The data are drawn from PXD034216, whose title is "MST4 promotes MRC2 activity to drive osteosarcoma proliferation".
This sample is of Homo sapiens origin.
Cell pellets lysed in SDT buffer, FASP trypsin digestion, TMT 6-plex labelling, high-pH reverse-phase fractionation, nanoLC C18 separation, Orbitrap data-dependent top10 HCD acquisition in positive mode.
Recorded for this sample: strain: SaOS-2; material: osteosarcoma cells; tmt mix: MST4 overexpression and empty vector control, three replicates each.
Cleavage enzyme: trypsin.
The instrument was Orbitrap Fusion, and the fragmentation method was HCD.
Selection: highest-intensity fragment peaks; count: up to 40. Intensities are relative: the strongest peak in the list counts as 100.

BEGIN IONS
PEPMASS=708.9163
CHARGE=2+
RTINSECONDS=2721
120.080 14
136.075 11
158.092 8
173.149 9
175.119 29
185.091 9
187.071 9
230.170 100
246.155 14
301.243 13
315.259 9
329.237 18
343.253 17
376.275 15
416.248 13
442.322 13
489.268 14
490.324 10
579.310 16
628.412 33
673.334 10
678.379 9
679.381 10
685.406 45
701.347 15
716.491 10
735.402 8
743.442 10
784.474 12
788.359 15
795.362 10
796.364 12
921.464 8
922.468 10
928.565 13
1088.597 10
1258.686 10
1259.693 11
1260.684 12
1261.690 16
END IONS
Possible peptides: {"(+229.16)-VC(+57.02)PDLLNK(+229.16)": "almost certain"}
Theoretical neutral mass: 1415.8212 Da | Precursor error: -2.2 ppm | Bond coverage: 4 of 7 | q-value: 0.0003 | From protein: Nucleolar pre-ribosomal-associated protein 1 (URB1, O60287) | Position in protein: 366-373 | Organism: Homo sapiens
Fragment annotation:
230.170: cleaved tag
301.243: a1+
329.237: b1+
376.275: y1+
489.268: b2+
701.347: b4+
716.491: y4+
928.565: y6+
1088.597: y7+